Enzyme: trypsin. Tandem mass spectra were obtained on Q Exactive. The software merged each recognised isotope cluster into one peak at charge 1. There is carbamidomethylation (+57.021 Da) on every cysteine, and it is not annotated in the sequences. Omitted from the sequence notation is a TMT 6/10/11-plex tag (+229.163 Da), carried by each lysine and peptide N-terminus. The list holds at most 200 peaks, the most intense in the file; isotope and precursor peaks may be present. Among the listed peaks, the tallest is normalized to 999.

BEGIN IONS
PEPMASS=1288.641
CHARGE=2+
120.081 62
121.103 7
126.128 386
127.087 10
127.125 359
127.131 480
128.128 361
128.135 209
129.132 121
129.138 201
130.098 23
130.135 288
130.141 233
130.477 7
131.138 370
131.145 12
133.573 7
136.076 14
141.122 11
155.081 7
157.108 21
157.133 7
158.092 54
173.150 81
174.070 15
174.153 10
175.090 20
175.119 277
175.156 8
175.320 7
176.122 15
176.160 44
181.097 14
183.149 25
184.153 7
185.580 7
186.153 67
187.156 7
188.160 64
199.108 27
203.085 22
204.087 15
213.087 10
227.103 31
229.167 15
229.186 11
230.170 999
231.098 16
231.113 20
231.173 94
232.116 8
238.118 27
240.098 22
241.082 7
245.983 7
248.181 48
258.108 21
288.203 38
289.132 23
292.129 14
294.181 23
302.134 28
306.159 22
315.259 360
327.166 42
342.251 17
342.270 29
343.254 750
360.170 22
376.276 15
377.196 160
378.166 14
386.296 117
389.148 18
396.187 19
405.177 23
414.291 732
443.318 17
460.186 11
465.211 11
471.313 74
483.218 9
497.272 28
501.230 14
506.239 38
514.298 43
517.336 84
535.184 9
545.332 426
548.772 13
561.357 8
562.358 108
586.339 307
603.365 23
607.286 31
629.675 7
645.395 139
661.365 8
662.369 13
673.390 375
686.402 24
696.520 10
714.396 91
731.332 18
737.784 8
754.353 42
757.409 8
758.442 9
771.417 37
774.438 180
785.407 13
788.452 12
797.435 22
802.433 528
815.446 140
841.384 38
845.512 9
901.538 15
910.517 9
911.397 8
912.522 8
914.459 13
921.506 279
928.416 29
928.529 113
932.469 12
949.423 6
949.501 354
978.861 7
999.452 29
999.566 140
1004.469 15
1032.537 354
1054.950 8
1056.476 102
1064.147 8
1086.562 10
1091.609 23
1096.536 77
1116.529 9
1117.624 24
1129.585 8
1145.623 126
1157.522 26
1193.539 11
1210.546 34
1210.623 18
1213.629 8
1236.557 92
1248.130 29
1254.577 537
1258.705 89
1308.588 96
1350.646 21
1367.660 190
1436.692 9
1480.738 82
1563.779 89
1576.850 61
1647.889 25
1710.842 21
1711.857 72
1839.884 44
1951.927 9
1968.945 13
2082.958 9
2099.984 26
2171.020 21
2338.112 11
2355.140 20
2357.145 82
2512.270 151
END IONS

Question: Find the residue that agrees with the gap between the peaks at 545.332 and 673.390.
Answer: The residue mass of glutamine (Q) is 128.059, which matches the gap of 128.058.

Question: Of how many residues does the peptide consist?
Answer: 21 amino acid residues.

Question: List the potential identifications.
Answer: LAMQEFM[Oxidation]ILPTGASSFTEAMR - very strong

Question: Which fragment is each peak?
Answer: 120.081 imm. F, 126.128 reporter ion, 127.125 reporter ion, 127.131 reporter ion, 128.128 reporter ion, 128.135 reporter ion, 129.132 reporter ion, 129.138 reporter ion, 130.135 reporter ion, 130.141 reporter ion, 131.138 reporter ion, 131.145 reporter ion, 157.108 y1-18, 158.092 y1-17, 175.090 internal AM-28, 175.119 y1, 176.122 y1+i, 181.097 internal PT-18, 199.108 internal PT, 203.085 internal AM, 213.087 internal TE-18, 230.170 tag ion, 231.098 internal TE, 231.173 tag ion+i, 240.098 internal QE-18, 258.108 internal QE, 289.132 y2-17, 302.134 internal TEA, 306.159 y2, 315.259 a1, 327.166 internal PTGA, 343.254 b1, 360.170 y3-17, 377.196 y3, 378.166 internal FTE, 386.296 a2, 389.148 internal MQE, 405.177 internal QEF, 414.291 b2, 460.186 internal AMQE, 501.230 internal PTGASS, 506.239 y4, 517.336 a3, 545.332 b3, 607.286 y5, 645.395 a4, 673.390 b4, 754.353 y6, 774.438 a5, 785.407 b5-17, 802.433 b5, 841.384 y7, 911.397 y8-17, 921.506 a6, 928.416 y8, 932.469 b6-17, 949.501 b6, 999.452 y9, 1032.537 b7-64, 1056.476 y10, 1096.536 b7, 1145.623 b8-64, 1157.522 y11, 1236.557 y12-18, 1254.577 y12, 1258.705 b9-64, 1350.646 y13-17, 1367.660 y13, 1480.738 y14, 1563.779 y15-64, 1710.842 y16-64, 1839.884 y17-64

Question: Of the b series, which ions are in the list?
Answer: b1, b2, b3, b4, b5, b6 and b7.

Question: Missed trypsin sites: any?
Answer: None present.

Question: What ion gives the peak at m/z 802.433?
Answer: The peak at m/z 802.433 is the ion b5, which here means the first 5 residues (LAMQE), charge 1+.